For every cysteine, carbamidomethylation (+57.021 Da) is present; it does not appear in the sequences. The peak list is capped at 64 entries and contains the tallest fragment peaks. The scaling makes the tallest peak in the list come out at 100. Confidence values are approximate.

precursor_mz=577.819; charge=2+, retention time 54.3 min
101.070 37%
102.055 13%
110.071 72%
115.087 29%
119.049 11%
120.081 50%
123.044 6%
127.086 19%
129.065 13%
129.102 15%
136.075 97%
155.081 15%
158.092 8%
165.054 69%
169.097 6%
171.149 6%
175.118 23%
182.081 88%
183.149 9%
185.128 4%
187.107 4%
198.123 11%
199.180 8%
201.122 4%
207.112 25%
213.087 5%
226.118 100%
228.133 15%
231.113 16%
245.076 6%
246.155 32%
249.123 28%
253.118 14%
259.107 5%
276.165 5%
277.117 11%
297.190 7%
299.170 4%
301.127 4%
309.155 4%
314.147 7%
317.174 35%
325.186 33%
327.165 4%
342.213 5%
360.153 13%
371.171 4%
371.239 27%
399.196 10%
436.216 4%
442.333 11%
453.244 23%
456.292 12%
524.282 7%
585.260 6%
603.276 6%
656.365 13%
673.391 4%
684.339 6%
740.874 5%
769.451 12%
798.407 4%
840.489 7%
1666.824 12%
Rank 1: AGWAIAEPIAR, probability 90%
Modified residues: none
Backbone bonds with an ion: 7 of 10
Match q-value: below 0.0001
Protein match: Single-stranded-DNA-specific exonuclease RecJ (HMPREF9195_00541, A0AA87TFT4)
Protein positions: 451-461
Measured neutral mass: 1153.623 Da
Ion assignments:
m/z 101.070: a2
m/z 102.055: imm E
m/z 129.065: b2
m/z 158.092: y1-NH3
m/z 175.118: y1
m/z 246.155: y2
m/z 342.213: y3-NH3
m/z 456.292: y4
m/z 656.365: y6
m/z 769.451: y7
m/z 840.489: y8

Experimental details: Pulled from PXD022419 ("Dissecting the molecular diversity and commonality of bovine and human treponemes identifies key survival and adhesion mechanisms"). Conditions of this sample: material: cell pellet. The digestion used trypsin. The instrument used was Q Exactive.